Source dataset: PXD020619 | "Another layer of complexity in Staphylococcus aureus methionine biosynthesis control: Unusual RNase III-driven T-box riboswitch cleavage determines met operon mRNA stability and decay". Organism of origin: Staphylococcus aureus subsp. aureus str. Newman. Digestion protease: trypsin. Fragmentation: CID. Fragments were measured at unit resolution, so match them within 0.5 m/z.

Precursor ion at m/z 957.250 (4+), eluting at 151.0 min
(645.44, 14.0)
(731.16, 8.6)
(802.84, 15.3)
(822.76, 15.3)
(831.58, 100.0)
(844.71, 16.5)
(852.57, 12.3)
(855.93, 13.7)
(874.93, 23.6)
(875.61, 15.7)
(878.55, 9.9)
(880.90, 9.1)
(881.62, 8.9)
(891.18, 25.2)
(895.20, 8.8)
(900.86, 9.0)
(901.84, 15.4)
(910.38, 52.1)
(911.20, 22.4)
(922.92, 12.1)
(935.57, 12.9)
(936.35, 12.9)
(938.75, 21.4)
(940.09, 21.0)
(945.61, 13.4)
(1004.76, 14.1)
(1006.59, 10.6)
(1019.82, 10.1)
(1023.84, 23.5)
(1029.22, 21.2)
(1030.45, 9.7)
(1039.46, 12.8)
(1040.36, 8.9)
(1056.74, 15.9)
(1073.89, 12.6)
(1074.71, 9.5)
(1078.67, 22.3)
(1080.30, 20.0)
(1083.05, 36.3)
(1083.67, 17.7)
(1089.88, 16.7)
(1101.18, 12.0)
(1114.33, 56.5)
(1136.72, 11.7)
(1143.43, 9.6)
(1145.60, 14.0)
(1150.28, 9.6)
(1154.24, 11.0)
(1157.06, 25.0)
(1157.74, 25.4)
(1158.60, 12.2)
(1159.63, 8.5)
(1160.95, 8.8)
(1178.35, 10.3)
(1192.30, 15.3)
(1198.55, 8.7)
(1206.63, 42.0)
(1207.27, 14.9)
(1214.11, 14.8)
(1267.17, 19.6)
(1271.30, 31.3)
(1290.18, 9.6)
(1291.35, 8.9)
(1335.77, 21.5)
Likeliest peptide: K[Label:13C(6)15N(2)]GAYTVYGSEETPEFLLLASGSEVSLAVEAAK[Label:13C(6)15N(2)]DLEK[Label:13C(6)15N(2)]
Chance of being right: 90%
Lower-ranked matches: none
Chemical formula: C152[13C]18H269N33[15N]6O59; Explained intensity: 25%; Protein: Transketolase (tkt, P66962); Species: Staphylococcus aureus
Assignments:
* 831.58 = y16++
* 891.18 = b16++
* 910.38 = y18++
* 935.57 = b9
* 1023.84 = y20++
* 1039.46 = b19++
* 1080.30 = y21++
* 1083.05 = b20++